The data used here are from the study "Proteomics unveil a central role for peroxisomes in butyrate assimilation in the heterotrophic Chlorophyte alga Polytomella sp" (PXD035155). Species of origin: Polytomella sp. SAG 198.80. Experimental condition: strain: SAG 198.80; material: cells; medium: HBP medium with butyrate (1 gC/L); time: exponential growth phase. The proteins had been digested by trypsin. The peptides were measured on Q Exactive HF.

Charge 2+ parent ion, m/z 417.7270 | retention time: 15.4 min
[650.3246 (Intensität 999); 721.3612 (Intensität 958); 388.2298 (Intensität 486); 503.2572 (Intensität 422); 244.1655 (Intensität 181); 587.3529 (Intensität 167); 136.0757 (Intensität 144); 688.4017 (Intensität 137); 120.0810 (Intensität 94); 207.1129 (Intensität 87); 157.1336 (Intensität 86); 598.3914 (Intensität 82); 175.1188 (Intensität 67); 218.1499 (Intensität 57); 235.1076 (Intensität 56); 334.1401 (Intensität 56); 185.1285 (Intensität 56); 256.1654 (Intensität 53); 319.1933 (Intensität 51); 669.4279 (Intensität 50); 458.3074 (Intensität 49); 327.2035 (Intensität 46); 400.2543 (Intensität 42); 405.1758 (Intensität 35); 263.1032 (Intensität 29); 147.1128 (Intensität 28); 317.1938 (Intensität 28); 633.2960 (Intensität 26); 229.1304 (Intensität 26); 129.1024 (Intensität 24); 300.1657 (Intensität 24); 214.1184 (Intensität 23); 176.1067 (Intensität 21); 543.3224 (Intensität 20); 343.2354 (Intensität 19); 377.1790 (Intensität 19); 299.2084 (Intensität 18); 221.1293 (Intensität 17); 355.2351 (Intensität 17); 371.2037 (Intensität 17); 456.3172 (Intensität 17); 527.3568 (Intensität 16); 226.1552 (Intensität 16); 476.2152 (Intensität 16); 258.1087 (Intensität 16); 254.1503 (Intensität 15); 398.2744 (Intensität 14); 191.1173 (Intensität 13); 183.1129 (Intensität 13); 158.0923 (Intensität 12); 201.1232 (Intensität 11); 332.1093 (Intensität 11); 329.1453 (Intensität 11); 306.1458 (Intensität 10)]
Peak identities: y1+ +R at 175.12, y3+ +AA at 317.19, y4+ +A at 388.23, y5+ +D at 503.26, y6+ +F at 650.32, y7+ +A at 721.36, b2+ +IA at 185.13, y1-NH3+ at 158.09, y2-NH3+ at 229.13, y3-NH3+ at 300.17, y4-NH3+ at 371.20, y6-NH3+ at 633.30, a2+ at 157.13, int AAA at 214.12, int FD-CO at 235.11, int DAA at 258.11, int FD at 263.10, int DAAA at 329.15, int AFD at 334.14, int AFDA at 405.18, Imm-F at 120.08
Suggested sequence: IAFDAAAR
Confidence: 99%
Molecular formula: C37H59N11O11; Calculated mass: 833.4396 Da; Mass error: -0.1 ppm; Bonds covered: 6 of 7; Protein: Peptidase M24 domain-containing protein (PPAR00522_LOCUS16240, A0A7S0V915); Location: 148-155; Order not fixed by the main ion series: none